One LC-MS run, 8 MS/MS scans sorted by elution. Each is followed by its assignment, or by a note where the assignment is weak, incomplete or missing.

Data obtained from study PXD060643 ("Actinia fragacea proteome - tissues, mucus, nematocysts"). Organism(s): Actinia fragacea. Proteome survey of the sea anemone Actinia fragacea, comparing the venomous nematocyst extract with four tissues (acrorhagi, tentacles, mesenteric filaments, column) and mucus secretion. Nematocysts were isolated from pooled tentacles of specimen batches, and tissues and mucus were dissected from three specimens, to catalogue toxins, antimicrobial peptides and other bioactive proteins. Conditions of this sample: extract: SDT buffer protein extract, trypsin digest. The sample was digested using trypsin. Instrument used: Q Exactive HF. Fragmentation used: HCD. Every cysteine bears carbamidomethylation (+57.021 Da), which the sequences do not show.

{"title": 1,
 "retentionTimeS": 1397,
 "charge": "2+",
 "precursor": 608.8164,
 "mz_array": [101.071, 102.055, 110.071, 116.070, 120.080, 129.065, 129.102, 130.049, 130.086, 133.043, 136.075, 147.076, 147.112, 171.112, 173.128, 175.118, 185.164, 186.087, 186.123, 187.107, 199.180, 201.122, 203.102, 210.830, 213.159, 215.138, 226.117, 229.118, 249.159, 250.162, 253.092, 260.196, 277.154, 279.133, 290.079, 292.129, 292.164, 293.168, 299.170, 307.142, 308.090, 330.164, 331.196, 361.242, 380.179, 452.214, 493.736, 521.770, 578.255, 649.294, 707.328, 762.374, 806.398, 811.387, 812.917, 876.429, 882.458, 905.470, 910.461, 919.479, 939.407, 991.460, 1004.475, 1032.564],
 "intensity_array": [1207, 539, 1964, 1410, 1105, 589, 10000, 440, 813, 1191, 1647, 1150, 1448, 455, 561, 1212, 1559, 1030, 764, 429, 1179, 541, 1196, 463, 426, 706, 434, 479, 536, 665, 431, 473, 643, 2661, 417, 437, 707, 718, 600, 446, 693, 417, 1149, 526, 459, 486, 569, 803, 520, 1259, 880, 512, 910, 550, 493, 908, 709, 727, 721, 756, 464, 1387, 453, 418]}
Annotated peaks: 101.071 -> Imm-Q, 102.055 -> Imm-E, 129.102 -> y1-H2O, 130.086 -> y1-NH3, 133.043 -> Imm-C(cam), 147.112 -> y1, 185.164 -> a2, 201.122 -> y2-NH3, 213.159 -> b2, 493.736 -> y9-H2O^2+, 578.255 -> y5, 649.294 -> y6, 762.374 -> y7, 876.429 -> y8, 1004.475 -> y9
Proposed peptide: IVQNLAEACAK, probability 90%
Precursor error: -8.1 ppm
Intensity explained: 36%
Protein match: Malate dehydrogenase (LOC116287870, A0A6P8H4G2)
Protein positions: 125-135

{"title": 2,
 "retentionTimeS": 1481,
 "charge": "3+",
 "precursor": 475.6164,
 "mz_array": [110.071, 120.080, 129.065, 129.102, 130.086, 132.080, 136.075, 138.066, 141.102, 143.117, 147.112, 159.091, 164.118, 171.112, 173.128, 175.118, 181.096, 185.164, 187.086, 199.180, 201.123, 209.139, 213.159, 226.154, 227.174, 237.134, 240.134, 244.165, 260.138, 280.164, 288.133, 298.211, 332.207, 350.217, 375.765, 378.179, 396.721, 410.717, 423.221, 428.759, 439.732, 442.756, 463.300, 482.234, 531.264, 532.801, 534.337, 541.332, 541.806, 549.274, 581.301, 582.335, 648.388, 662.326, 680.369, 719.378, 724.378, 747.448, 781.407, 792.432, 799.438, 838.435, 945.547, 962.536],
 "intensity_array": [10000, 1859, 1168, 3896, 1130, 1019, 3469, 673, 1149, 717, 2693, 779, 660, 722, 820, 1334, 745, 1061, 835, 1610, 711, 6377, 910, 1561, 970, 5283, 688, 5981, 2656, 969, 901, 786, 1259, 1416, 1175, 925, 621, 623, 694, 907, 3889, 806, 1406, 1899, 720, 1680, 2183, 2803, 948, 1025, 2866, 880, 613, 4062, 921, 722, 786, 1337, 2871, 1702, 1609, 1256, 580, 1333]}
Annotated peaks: 110.071 -> Imm-H, 120.080 -> Imm-F, 175.118 -> y1, 396.721 -> b7^2+, 442.756 -> y7^2+, 541.332 -> b5, 747.448 -> y6, 792.432 -> b7
Proposed peptide: ADLIKHNLVVFR, probability 25%; or RRVGVTDSLVPPK via the M+1 peak, probability 10%
The evidence is split between these peptides.

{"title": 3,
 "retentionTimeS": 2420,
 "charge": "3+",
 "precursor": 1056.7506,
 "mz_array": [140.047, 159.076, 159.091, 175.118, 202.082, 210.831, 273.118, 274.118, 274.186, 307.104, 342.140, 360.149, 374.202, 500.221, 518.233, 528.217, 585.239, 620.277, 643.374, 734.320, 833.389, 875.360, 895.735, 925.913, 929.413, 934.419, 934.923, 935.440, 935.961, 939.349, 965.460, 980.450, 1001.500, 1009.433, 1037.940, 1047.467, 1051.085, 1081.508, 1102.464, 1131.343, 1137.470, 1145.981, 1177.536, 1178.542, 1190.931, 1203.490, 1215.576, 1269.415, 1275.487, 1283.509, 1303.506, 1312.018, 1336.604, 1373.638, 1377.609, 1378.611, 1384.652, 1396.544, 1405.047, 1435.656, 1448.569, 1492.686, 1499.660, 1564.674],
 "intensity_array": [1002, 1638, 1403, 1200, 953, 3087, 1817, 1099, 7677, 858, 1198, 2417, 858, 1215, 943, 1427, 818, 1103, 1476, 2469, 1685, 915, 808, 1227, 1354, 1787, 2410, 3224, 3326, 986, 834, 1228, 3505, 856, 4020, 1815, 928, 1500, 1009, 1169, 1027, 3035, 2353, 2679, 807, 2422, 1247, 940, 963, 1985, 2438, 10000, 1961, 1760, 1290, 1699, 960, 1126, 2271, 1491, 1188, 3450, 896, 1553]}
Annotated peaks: nothing assigned
Proposed peptide: unknown

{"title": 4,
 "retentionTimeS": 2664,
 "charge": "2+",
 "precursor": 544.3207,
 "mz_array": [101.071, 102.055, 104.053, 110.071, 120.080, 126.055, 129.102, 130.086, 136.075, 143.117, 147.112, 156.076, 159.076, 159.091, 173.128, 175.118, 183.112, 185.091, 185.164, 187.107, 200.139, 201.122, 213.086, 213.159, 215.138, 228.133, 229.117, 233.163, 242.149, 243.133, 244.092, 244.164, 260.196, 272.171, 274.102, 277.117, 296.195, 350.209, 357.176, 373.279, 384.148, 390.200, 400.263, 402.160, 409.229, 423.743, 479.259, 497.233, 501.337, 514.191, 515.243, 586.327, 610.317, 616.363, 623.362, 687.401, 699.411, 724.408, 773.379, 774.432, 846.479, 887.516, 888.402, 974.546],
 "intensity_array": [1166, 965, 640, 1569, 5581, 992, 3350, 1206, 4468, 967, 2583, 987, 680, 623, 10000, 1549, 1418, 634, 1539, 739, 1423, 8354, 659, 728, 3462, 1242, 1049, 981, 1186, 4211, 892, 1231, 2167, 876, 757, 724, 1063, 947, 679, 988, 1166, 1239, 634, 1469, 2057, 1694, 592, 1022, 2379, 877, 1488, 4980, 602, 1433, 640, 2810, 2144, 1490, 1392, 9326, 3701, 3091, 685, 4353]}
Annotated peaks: 129.102 -> y1-H2O, 130.086 -> y1-NH3, 147.112 -> y1, 159.076 -> internal SA, 173.128 -> a2, 183.112 -> b2-H2O, 201.122 -> b2, 242.149 -> internal GAI, 244.092 -> internal ADG, 260.196 -> y2, 274.102 -> internal SAD, 296.195 -> b3-H2O, 357.176 -> internal DGAI, 373.279 -> y3, 479.259 -> y10-NH3^2+, 501.337 -> y5, 616.363 -> y6, 687.401 -> y7, 774.432 -> y8, 887.516 -> y9, 974.546 -> y10
Proposed peptide: ISISADGAILK, probability 99%
Precursor error: -1.5 ppm
Intensity explained: 47%
Protein match: Cilia- and flagella-associated protein 52 (LOC116302368, A0A6P8IKM7)
Protein positions: 613-623

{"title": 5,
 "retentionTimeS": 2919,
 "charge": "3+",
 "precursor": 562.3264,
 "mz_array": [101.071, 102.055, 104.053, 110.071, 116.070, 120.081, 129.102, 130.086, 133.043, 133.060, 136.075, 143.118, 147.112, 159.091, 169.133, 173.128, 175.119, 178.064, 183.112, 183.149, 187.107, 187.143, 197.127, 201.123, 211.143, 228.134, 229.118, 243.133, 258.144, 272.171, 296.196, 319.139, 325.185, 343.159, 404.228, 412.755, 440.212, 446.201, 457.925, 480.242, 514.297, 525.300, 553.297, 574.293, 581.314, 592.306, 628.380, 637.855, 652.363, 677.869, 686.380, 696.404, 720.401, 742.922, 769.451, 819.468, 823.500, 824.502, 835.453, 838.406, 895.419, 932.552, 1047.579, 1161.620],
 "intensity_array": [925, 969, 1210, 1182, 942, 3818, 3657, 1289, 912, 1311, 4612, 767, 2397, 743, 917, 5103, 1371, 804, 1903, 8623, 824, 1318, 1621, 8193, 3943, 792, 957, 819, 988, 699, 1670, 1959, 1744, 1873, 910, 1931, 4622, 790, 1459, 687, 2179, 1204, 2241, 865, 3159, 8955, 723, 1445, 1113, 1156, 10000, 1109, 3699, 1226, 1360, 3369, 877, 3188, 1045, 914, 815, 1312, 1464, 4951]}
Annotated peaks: 101.071 -> Imm-Q, 129.102 -> y1-H2O, 130.086 -> y1-NH3, 136.075 -> Imm-Y, 147.112 -> y1, 173.128 -> a2, 183.112 -> b2-H2O, 183.149 -> internal IP-CO, 201.123 -> b2, 211.143 -> internal IP, 228.134 -> internal IN, 229.118 -> internal DI, 258.144 -> y2-NH3, 296.196 -> b3-H2O, 325.185 -> internal PIN, 343.159 -> internal IND, 440.212 -> internal PIND, 446.201 -> internal PGYQ, 457.925 -> y12^3+, 553.297 -> internal PINDI, 581.314 -> y10^2+, 592.306 -> y5, 637.855 -> y11^2+, 652.363 -> internal PINDIV, 677.869 -> y12-NH3^2+, 686.380 -> y12^2+, 720.401 -> y6, 742.922 -> y13^2+, 819.468 -> y7, 932.552 -> y8, 1047.579 -> y9, 1161.620 -> y10
Proposed peptide: ISIPINDIVKPGYQK, probability 99%
Precursor error: +0.8 ppm
Intensity explained: 71%
Protein match: DnaJ homolog subfamily B member 13 (LOC116304531, A0A6P8IVH7)
Protein positions: 251-265

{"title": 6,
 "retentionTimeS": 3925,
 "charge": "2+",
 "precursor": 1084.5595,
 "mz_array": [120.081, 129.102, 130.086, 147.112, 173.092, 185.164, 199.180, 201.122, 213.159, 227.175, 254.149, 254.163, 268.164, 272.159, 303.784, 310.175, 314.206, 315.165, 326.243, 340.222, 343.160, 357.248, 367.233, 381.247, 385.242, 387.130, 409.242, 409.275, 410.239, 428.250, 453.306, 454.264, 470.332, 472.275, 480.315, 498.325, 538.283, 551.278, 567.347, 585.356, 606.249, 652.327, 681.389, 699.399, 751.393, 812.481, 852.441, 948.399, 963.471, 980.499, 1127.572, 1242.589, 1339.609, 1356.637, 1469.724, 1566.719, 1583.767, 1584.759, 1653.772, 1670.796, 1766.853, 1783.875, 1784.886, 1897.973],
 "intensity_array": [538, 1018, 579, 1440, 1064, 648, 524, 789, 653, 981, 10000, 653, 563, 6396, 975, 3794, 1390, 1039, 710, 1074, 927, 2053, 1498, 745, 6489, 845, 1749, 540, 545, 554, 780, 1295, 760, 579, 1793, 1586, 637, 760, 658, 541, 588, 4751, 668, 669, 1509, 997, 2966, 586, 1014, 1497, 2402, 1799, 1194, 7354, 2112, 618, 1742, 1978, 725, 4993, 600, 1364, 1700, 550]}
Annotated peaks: 120.081 -> Imm-F, 129.102 -> y1-H2O, 130.086 -> y1-NH3, 147.112 -> y1, 185.164 -> internal VL-CO, 201.122 -> internal TV, 213.159 -> internal VL, 310.175 -> y2, 314.206 -> internal TVL, 315.165 -> internal TVN, 343.160 -> internal IND, 409.242 -> y3, 454.264 -> b5-H2O, 472.275 -> b5, 538.283 -> y4, 567.347 -> b6-H2O, 585.356 -> b6, 652.327 -> y5, 681.389 -> b7-H2O, 699.399 -> b7, 751.393 -> y6, 812.481 -> b8, 852.441 -> y7, 963.471 -> y8-NH3, 980.499 -> y8, 1127.572 -> y9, 1242.589 -> y10, 1339.609 -> y11-NH3, 1356.637 -> y11, 1469.724 -> y12, 1583.767 -> y13, 1584.759 -> y13 iso1
Proposed peptide: TTVLGLNINDFQTVNEVYK, probability 65%; or TTVLLGNINDFQTVNEVYK, probability 10%
These differ by one swap of neighbours.

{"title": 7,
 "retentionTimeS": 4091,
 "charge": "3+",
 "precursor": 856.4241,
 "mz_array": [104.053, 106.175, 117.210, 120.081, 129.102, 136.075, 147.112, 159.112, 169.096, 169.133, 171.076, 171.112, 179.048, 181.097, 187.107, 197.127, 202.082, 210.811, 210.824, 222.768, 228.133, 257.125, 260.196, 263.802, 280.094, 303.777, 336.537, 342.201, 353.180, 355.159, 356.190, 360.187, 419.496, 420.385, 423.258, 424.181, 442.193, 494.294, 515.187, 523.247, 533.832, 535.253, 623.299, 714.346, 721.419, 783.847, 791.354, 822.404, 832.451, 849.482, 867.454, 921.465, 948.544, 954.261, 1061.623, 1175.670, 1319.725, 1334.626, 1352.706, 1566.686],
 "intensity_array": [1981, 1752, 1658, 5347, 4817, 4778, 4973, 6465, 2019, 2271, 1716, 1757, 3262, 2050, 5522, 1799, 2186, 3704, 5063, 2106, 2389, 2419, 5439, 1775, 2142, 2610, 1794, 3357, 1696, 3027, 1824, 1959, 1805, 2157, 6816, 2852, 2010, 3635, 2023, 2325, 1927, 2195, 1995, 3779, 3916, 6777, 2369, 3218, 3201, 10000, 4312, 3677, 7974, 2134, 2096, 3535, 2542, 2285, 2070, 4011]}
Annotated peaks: 104.053 -> Imm-M, 129.102 -> y1-H2O, 136.075 -> Imm-Y, 147.112 -> y1, 159.112 -> a2, 169.096 -> b2-H2O, 171.112 -> internal VA, 187.107 -> b2, 202.082 -> internal SN, 228.133 -> internal NL, 257.125 -> internal QQ, 260.196 -> y2, 355.159 -> b4-H2O, 356.190 -> internal VQQ, 423.258 -> y3, 442.193 -> b5-H2O, 494.294 -> y4, 721.419 -> y6, 832.451 -> y7-NH3, 849.482 -> y7, 867.454 -> y16^2+, 948.544 -> y8, 1061.623 -> y9, 1175.670 -> y10, 1319.725 -> y12
Proposed peptide: SVADSVMGSPTSEGSNLVQQVAYLK, probability 99%
Precursor error: -3.1 ppm
Intensity explained: 52%
Protein match: Rootletin-like isoform X1 (LOC116290534, A0A6P8HCS5)
Protein positions: 147-171

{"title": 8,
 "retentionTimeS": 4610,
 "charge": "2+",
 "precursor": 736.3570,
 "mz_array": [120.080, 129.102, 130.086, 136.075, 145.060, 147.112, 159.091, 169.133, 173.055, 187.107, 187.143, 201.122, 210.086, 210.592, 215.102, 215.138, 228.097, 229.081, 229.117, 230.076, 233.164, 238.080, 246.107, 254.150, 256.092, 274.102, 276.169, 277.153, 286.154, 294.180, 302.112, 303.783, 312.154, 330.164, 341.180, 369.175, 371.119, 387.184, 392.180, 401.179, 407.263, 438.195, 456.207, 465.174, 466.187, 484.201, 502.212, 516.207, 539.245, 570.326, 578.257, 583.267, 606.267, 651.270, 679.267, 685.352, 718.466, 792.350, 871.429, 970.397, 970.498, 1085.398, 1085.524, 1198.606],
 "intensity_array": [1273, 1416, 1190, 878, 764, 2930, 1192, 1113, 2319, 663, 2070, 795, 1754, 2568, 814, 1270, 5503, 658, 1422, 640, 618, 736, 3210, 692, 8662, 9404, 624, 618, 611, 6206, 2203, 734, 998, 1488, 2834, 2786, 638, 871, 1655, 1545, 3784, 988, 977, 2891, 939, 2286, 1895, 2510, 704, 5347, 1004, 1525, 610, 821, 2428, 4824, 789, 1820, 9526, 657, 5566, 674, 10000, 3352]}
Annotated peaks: 120.080 -> Imm-F, 129.102 -> y1-H2O, 130.086 -> y1-NH3, 136.075 -> Imm-Y, 145.060 -> a2, 147.112 -> y1, 159.091 -> Imm-W, 173.055 -> b2, 187.107 -> internal DV-CO, 187.143 -> internal TL-CO, 201.122 -> internal LD-CO, 215.102 -> internal DV, 215.138 -> internal TL, 229.117 -> internal LD, 246.107 -> a3, 256.092 -> b3-H2O, 274.102 -> b3, 276.169 -> y2-H2O, 277.153 -> y2-NH3, 286.154 -> internal VW, 294.180 -> y2, 302.112 -> internal WD, 312.154 -> internal TLD-H2O, 330.164 -> internal TLD, 369.175 -> b4-H2O, 387.184 -> b4, 392.180 -> internal DYL, 401.179 -> internal DVW, 407.263 -> y3, 465.174 -> internal WDY, 484.201 -> b5-H2O, 502.212 -> b5, 516.207 -> internal DVWD, 539.245 -> internal DYLF, 570.326 -> y4, 578.257 -> internal WDYL, 583.267 -> b6-H2O, 685.352 -> y5, 871.429 -> y6, 970.498 -> y7, 1085.524 -> y8, 1198.606 -> y9
Proposed peptide: DGTLDVWDYLFK, probability 99%
Precursor error: -2.5 ppm
Intensity explained: 80%
Protein match: Dynein intermediate chain 3, ciliary-like (LOC116288714, A0A6P8HFM6)
Protein positions: 426-437